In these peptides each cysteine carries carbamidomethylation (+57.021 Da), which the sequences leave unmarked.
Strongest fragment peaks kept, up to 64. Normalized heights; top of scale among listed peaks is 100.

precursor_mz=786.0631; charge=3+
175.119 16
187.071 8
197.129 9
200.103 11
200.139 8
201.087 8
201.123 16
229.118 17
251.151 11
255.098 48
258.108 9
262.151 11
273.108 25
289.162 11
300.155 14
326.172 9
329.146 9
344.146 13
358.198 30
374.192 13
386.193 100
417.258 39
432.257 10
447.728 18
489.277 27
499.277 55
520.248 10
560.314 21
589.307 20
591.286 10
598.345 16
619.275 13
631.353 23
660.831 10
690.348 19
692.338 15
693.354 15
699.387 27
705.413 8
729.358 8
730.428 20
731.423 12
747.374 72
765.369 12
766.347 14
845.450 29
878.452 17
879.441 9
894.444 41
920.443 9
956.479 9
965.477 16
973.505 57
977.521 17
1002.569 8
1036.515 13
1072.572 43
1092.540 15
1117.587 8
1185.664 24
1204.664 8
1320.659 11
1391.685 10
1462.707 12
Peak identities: 200.103 b3 | 258.108 int GAE | 300.155 int LDA | 329.146 b4 | 344.146 int DLD | 374.192 y7++ | 417.258 y3 | 447.728 y8++ | 589.307 y5 | 660.831 b12++ | 690.348 y6 | 729.358 y7-H2O | 747.374 y7 | 765.369 b7 | 878.452 b8 | 894.444 y8 | 965.477 y9 | 977.521 b9 | 1036.515 y10 | 1092.540 b10 | 1320.659 b12 | 1391.685 b13
Assignment: AGAEWLHLVDLDAAFGTGDNRK (99%)
Modified residues: none; Calculated monoisotopic mass: 2355.1608 Da; Error: +2.8 ppm; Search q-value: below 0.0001; Observed mass: 2355.167 Da; Stretches of unproven order: A1-A3, W5-H7, L11-D12, G18-D19, N20-K22

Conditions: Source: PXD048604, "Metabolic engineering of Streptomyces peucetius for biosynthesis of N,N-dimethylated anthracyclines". Organism of origin: Streptomyces peucetius subsp. caesius. Digestion enzyme: trypsin. Recorded with HCD fragmentation (instrument: Q Exactive HF).